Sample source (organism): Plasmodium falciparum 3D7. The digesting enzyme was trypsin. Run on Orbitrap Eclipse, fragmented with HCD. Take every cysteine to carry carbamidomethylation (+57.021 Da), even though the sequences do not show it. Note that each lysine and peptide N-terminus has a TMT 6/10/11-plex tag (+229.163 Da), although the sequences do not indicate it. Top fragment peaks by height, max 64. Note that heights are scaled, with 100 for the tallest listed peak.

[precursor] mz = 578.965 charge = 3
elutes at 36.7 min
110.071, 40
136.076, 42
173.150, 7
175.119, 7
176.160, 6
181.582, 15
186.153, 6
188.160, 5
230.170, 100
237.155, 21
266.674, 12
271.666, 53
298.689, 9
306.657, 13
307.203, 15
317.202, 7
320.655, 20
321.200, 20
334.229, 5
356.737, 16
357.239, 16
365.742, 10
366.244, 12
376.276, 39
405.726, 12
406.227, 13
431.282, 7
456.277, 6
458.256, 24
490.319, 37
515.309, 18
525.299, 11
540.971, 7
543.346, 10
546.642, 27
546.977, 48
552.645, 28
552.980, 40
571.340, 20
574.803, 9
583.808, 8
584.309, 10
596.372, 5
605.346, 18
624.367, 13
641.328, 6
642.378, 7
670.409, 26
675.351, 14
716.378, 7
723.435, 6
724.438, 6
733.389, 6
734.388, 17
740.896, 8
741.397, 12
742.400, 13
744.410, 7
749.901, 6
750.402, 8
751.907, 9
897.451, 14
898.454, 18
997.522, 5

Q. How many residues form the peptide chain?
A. Residues: 10.

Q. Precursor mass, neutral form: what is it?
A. M = (m/z − 1.00728) × 3 = 1733.873 Da.

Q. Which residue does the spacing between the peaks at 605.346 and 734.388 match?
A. It works out to 129.042, which fits glutamate (E) (residue mass 129.043).

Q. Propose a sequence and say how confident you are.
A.
1. SRS(+79.97)VVYEDNK [confident]

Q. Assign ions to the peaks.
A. y1 376.276, y2 490.319, y3 605.346, y4 734.388, y5 897.451, b1 317.202, b2++ 237.155, b3++ 320.655, y4-H2O 716.378, b2-NH3 456.277, b3-H3PO4++ 271.666, b4-H3PO4++ 321.200, Y immonium 136.076, intact tag 230.170

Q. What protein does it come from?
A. Kinase (PF3D7_1316100, Q8IEF3), residues 512 to 521.

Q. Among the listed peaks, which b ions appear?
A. b1, b2 and b3.